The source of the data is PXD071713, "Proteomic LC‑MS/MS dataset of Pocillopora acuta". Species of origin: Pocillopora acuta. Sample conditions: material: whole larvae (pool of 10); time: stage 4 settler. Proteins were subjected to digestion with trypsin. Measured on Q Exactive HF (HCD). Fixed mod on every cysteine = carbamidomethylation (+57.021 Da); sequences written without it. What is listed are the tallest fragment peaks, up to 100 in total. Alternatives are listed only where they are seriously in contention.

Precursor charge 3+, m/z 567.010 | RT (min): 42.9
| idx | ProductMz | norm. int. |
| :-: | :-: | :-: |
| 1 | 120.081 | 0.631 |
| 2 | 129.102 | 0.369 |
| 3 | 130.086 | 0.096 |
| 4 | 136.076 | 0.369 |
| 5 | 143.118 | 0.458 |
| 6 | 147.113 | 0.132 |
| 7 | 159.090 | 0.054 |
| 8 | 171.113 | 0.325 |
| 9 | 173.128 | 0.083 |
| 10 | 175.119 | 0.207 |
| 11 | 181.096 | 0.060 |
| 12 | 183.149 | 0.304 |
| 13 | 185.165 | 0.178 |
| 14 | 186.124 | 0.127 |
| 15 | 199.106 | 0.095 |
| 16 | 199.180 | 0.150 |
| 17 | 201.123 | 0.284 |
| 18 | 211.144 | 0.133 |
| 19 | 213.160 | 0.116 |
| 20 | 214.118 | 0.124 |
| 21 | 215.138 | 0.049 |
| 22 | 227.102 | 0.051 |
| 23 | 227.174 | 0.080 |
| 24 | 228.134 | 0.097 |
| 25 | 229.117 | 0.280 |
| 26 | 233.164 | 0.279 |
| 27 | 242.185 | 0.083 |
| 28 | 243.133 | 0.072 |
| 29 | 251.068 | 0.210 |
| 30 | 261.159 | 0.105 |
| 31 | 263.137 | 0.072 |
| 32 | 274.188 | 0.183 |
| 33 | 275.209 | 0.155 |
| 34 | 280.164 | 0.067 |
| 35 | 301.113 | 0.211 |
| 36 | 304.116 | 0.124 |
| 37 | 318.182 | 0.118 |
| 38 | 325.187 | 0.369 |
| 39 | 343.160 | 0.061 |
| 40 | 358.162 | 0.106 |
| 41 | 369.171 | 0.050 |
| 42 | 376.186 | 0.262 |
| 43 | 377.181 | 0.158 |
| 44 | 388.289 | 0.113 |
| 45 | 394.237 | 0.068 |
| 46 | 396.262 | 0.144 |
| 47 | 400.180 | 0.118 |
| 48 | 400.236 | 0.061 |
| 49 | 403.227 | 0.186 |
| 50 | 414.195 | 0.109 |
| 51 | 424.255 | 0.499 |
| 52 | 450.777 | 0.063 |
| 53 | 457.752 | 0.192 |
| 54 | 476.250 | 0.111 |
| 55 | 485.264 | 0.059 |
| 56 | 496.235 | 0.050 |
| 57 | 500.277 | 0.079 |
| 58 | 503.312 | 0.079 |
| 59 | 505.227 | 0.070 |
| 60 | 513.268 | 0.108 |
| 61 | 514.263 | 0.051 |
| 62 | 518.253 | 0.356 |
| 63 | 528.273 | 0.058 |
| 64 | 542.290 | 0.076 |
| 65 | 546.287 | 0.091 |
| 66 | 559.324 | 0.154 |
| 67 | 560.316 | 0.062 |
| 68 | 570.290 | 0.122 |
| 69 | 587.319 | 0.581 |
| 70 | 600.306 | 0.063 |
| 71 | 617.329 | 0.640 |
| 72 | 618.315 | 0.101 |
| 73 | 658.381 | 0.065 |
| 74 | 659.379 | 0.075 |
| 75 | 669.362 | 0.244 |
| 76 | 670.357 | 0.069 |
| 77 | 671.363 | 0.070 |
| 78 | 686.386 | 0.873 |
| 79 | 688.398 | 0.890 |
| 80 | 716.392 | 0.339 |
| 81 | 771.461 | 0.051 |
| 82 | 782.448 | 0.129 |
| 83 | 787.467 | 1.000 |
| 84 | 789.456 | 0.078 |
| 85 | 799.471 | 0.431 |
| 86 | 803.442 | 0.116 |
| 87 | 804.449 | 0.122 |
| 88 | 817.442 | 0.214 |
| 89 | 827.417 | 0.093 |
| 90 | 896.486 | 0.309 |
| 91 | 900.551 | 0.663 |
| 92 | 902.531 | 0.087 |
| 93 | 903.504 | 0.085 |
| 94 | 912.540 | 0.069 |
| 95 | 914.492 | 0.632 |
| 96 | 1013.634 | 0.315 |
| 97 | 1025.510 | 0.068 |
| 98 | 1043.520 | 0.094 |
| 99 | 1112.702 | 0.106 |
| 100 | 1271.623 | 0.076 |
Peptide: PLNVYVIIVANDLKK
Probability: 99%
Formula: C80H135N19O21; Theoretical neutral mass: 1698.0080 Da; Intensity explained: 59%; Bonds covered: 11 of 14; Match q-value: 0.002; Measured neutral mass: 1698.008 Da; Stretches of unproven order: P1-L2, A10-D12
Matched peaks: 787.467 = y7 | 688.398 = y6 | 686.386 = b6 | 900.551 = y8 | 587.319 = b5 | 424.255 = b4 | 143.118 = internal VA-CO | 799.471 = b7 | 136.076 = imm. Y | 129.102 = y1-H2O | 325.187 = b3 | 171.113 = internal VA | 1013.634 = y9 | 183.149 = a2 | 201.123 = internal DL-CO | 229.117 = internal DL | 669.362 = b6-NH3 | 301.113 = internal AND | 185.165 = internal VI-CO | 377.181 = internal NVY | 275.209 = y2 | 559.324 = a5 | 199.180 = internal II-CO | 396.262 = a4 | 211.144 = b2 | 147.113 = y1 | 782.448 = b7-NH3 | 186.124 = internal NV-CO | 214.118 = internal NV | 570.290 = b5-NH3 | 400.180 = internal VAND | 213.160 = internal VI | 388.289 = y3 | 476.250 = internal NVYV | 414.195 = internal ANDL | 1112.702 = y10 | 228.134 = internal LN | 130.086 = y1-NH3 | 242.185 = internal LK | 227.174 = internal II | 263.137 = internal VY | 394.237 = y7²⁺ | 450.777 = y8²⁺ | 343.160 = internal NDL